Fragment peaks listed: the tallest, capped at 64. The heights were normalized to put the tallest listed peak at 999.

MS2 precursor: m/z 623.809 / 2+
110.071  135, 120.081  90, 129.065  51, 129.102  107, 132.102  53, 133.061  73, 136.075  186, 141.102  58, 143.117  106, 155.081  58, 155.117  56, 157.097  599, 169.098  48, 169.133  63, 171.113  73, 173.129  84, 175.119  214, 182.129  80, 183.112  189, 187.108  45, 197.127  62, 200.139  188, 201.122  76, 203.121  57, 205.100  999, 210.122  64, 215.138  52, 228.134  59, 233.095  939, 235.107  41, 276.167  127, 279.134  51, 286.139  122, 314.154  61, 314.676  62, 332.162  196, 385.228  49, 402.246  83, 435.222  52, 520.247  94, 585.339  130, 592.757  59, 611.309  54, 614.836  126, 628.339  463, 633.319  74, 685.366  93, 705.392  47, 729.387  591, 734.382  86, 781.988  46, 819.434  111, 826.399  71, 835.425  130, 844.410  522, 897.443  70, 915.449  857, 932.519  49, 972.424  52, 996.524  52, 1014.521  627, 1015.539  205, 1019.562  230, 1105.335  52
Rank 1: TMVADTPENLR (0.99)
Modifications: none
Backbone bonds with an ion: 7 of 10
Protein match: LIM and SH3 domain protein 1 (LASP1, Q14847)
Protein positions: 63-73
Taxon: Homo sapiens
Residues the ladder does not order: T1-M2, P7-E8, N9-L10
Ions assigned:
int. VA-CO: 143.117
int. VA: 171.113
y1: 175.119
int. NL-CO: 200.139
a2: 205.100
int. NL: 228.134
b2: 233.095
int. VAD: 286.139
b3-H2O: 314.154
y5++: 314.676
b3: 332.162
y3: 402.246
y5-NH3: 611.309
y5: 628.339
y6: 729.387
y7-H2O: 826.399
y7: 844.410
y8-H2O: 897.443
y8: 915.449
y9: 1014.521

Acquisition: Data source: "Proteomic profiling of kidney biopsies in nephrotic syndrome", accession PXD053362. Organism(s): Homo sapiens. Conditions of this sample: material: laser-microdissected kidney biopsy tissue (FFPE); clinical group: idiopathic nephrotic syndrome. Digestion: trypsin. The instrument was Orbitrap Exploris 480, and the fragmentation method was HCD.